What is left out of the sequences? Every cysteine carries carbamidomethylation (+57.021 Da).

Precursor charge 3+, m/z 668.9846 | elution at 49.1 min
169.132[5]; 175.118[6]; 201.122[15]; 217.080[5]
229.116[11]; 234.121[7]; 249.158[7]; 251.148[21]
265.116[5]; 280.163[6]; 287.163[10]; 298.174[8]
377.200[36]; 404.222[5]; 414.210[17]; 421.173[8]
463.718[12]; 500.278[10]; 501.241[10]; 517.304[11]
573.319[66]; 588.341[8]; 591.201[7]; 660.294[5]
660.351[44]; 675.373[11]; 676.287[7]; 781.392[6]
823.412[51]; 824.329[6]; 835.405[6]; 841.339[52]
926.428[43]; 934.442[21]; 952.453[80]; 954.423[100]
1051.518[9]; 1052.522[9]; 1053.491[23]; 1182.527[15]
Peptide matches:
- IHYSQN[Ammonia-loss]DLVEYSPVTEK (confidence 0.45)
- IHYSQ[Ammonia-loss]NDLVEYSPVTEK (confidence 0.30)
Precursor neutral mass: 2003.932 Da
Peak assignments (top candidate): 201.122 [internal VT], 229.116 [internal DL], 251.148 [b2], 280.163 [internal PVT-H2O], 287.163 [y5++], 298.174 [internal PVT], 377.200 [y3], 414.210 [b3], 421.173 [b7++], 501.241 [b4], 573.319 [y5], 660.351 [y6], 823.412 [y7], 841.339 [b7], 926.428 [a8], 934.442 [y8-H2O], 952.453 [y8], 954.423 [b8], 1051.518 [y9], 1052.522 [y9 isotope], 1053.491 [b9], 1182.527 [b10]

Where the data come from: The proteins had been digested by trypsin. Fragmentation was carried out by HCD, with Orbitrap Fusion Lumos as the instrument.